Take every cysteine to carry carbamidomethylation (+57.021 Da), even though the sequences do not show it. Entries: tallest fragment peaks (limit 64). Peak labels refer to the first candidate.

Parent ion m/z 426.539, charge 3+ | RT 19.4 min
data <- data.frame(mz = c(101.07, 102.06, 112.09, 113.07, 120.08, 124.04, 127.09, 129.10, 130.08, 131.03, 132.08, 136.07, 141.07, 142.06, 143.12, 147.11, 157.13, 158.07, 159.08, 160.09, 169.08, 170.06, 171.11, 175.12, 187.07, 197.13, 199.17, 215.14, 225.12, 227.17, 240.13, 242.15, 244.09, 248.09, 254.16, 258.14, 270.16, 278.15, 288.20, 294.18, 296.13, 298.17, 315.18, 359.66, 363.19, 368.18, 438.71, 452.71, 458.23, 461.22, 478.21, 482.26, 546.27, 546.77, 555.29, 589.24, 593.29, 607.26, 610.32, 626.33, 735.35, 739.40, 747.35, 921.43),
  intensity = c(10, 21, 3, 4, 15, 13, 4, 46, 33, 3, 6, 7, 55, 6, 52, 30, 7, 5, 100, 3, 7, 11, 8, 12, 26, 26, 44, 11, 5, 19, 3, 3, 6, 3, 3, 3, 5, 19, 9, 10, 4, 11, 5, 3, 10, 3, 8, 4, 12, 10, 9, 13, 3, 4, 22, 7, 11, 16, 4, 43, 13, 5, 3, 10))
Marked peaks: imm(E) at 102.06 | y1-H2O at 129.10 | y1 at 147.11 | b2 at 187.07 | b3 at 244.09 | y2-H2O at 258.14 | y6-NH3^2+ at 359.66 | y3 at 363.19 | y6^2+ at 368.18 | y7-NH3^2+ at 452.71 | y7^2+ at 461.22 | y4 at 478.21 | y9^2+ at 546.27 | y9^2+ iso1 at 546.77 | y5-H2O at 589.24 | y5 at 607.26 | y6 at 735.35 | y7 at 921.43
Peptide matches: {"GEGIWKEDSEK": "secure"}
Molecular formula: C55H84N14O21
Calculated mass: 1276.5935 Da
Explained intensity: 25%
Order not fixed by the main ion series: G1-E2, S9-E10

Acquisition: The biological source of the sample is Homo sapiens. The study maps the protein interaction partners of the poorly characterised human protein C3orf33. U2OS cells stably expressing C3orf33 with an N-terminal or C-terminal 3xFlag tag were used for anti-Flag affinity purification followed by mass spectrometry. RIPA/IP buffer lysis, anti-Flag M2 magnetic bead pull-down, 3xFlag peptide elution, reduction, alkylation, trypsin digestion, C18 desalting; LC-MS/MS on Q Exactive. Experimental condition: strain: U2OS; material: cells; genotype: stable expression of 3xFlag-tagged C3orf33; treatment: anti-Flag affinity purification; medium: DMEM high glucose with 10% FBS; extract: anti-Flag bead eluate (3xFlag peptide competition). Digestion of the proteins employed trypsin. The spectra were recorded on Q Exactive.